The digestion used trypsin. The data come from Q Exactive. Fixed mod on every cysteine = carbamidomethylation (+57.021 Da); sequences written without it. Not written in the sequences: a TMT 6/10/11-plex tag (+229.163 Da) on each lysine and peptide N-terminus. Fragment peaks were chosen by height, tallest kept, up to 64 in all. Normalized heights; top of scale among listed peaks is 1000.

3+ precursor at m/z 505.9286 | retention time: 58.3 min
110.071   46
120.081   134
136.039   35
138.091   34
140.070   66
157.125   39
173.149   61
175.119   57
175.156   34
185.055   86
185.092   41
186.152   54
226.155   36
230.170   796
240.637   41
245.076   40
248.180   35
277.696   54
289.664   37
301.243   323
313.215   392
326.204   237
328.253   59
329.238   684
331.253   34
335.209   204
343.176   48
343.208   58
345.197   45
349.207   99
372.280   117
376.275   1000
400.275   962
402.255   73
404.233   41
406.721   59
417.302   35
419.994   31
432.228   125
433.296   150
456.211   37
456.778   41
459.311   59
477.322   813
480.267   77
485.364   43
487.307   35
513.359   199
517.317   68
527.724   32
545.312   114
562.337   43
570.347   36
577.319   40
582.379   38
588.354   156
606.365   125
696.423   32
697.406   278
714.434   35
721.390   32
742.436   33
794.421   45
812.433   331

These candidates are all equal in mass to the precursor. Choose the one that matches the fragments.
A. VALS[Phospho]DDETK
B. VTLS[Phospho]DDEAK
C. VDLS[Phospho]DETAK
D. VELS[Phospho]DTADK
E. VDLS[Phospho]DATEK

Pick A, VALS[Phospho]DDETK. Matched b and y fragment ions: 7 for A, 2 for B, 2 for C, 3 for D and 3 for E.

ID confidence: near certain, 99%
Fragment assignments:
m/z 376.275: y1+
m/z 477.322: y2+
m/z 606.365: y3+
m/z 721.390: y4+
m/z 329.238: b1+
m/z 400.275: b2+
m/z 513.359: b3+
m/z 459.311: y2-H2O+
m/z 588.354: y3-H2O+
m/z 582.379: b4-H3PO4+
m/z 697.406: b5-H3PO4+
m/z 812.433: b6-H3PO4+
m/z 301.243: a1+
m/z 372.280: a2+
m/z 485.364: a3+
m/z 245.076: internal-DE
m/z 230.170: intact tag